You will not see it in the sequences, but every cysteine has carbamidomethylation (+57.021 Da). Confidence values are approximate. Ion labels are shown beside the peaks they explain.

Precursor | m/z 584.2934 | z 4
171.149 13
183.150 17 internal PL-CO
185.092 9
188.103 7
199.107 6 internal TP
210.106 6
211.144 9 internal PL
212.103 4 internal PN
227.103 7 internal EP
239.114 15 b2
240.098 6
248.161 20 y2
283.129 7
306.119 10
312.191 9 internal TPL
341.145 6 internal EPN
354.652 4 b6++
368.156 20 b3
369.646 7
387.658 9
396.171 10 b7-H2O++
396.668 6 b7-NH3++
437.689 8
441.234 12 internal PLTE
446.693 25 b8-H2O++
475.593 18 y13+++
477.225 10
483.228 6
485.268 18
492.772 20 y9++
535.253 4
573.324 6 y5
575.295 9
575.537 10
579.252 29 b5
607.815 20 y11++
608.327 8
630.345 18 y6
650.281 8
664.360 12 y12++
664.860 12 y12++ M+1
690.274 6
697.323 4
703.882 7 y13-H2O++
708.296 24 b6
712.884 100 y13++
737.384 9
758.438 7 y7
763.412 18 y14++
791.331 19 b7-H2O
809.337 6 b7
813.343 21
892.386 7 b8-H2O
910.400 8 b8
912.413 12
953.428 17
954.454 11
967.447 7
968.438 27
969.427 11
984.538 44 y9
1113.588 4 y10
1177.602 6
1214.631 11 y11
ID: HTEPNETTPLTEPEKGPVETK
Probability: 0.99
Molecular formula: C100H160N26O38
Theoretical neutral mass: 2333.1387 Da
Precursor mass error: +2.5 ppm
Explained intensity: 66%
Bond coverage: 14 of 20
Protein: Isoform 2 of Neural cell adhesion molecule 1 (Ncam1, P13595-2)
Protein positions: 796-816
Species: Mus musculus
Order not fixed by the main ion series: H1-T2, P4-N5, P13-E14, P17-E19, T20-K21

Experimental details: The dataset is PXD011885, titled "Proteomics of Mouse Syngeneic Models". The sample originates from Mus musculus. The sample: strain: EMT6; tumor type: breast cancer; extract: membrane-enriched fraction. The protease used was trypsin. Instrument: Q Exactive; fragmentation: HCD.